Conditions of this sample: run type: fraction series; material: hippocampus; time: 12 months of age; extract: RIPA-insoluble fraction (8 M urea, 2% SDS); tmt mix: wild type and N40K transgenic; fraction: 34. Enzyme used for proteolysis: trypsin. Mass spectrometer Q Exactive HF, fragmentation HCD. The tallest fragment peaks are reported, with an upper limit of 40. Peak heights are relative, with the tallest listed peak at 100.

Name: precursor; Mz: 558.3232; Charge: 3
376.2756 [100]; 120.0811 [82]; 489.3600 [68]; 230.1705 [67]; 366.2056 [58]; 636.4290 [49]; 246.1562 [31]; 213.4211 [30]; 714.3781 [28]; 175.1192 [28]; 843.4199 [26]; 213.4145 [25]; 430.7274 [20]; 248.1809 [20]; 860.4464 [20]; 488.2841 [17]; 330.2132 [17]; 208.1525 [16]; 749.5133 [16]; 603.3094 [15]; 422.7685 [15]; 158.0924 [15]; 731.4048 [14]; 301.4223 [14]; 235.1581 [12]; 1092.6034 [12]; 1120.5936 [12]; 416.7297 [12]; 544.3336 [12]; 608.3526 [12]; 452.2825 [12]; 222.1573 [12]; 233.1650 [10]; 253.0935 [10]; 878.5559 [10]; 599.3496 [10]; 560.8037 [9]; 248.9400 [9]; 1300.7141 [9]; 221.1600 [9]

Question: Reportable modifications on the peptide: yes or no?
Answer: Yes: a TMT 6/10/11-plex tag on the N-terminus, oxidation on M1 and a TMT 6/10/11-plex tag on K9.

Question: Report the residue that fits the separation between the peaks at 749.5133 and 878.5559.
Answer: A residue mass of 129.0426, that of glutamate (E), matches the observed gap of 129.0426.

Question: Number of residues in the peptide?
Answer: Length: 9 residues.

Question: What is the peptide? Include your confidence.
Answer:
* [TMT6plex]-M[Oxidation]RFDEIFLK[TMT6plex]: near certain

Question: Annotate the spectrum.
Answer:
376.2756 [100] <y1>; 120.0811 [82] <imm(F)>; 489.3600 [68] <y2>; 230.1705 [67] <whole tag>; 366.2056 [58] <unknown>; 636.4290 [49] <y3>; 246.1562 [31] <unknown>; 213.4211 [30] <unknown>; 714.3781 [28] <unknown>; 175.1192 [28] <unknown>; 843.4199 [26] <unknown>; 213.4145 [25] <unknown>; 430.7274 [20] <unknown>; 248.1809 [20] <unknown>; 860.4464 [20] <b5-CH4SO>; 488.2841 [17] <unknown>; 330.2132 [17] <unknown>; 208.1525 [16] <unknown>; 749.5133 [16] <y4>; 603.3094 [15] <unknown>; 422.7685 [15] <unknown>; 158.0924 [15] <unknown>; 731.4048 [14] <b4-CH4SO>; 301.4223 [14] <unknown>; 235.1581 [12] <unknown>; 1092.6034 [12] <unknown>; 1120.5936 [12] <b7-CH4SO>; 416.7297 [12] <unknown>; 544.3336 [12] <unknown>; 608.3526 [12] <unknown>; 452.2825 [12] <unknown>; 222.1573 [12] <unknown>; 233.1650 [10] <unknown>; 253.0935 [10] <unknown>; 878.5559 [10] <y5>; 599.3496 [10] <unknown>; 560.8037 [9] <unknown>; 248.9400 [9] <unknown>; 1300.7141 [9] <unknown>; 221.1600 [9] <unknown>

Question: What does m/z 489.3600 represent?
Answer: m/z 489.3600 represents y2, namely the last 2 residues (LK), charge 1+.